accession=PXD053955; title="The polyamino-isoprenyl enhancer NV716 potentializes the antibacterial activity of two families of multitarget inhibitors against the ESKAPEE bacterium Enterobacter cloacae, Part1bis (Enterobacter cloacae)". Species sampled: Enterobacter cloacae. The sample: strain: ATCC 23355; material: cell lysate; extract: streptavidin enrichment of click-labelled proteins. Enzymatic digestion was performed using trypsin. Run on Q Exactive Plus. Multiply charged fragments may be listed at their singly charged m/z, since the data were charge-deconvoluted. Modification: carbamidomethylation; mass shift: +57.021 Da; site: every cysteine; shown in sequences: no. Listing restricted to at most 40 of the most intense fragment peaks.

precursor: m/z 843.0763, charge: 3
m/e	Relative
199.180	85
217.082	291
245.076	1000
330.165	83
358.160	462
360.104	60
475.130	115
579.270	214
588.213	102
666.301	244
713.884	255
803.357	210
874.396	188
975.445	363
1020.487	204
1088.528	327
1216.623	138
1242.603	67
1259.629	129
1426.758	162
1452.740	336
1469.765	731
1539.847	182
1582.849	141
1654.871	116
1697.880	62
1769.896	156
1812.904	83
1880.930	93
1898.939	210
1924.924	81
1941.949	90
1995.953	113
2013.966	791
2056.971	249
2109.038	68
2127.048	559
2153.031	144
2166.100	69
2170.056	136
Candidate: DEIIDEDDLPIK(carb)LTAHSPCFR (fair, 75%)
Measured neutral mass: 2526.207 Da
Labelled peaks: 245.076 is b2, 1469.765 is y12, 358.160 is b3, 975.445 is y8, 1452.740 is y12-NH3, 1088.528 is y9, 217.082 is a2, 2056.971 is y17, 666.301 is y5, 579.270 is y4, 803.357 is y6, 874.396 is y7, 2153.031 is y18-NH3, 1582.849 is y13, 2170.056 is y18, 1259.629 is y10, 475.130 is int. DEDD, 1941.949 is y16, 1812.904 is y15, 330.165 is a3, 1924.924 is y16-NH3, 1242.603 is y10-NH3, 1697.880 is y14, 360.104 is int. DED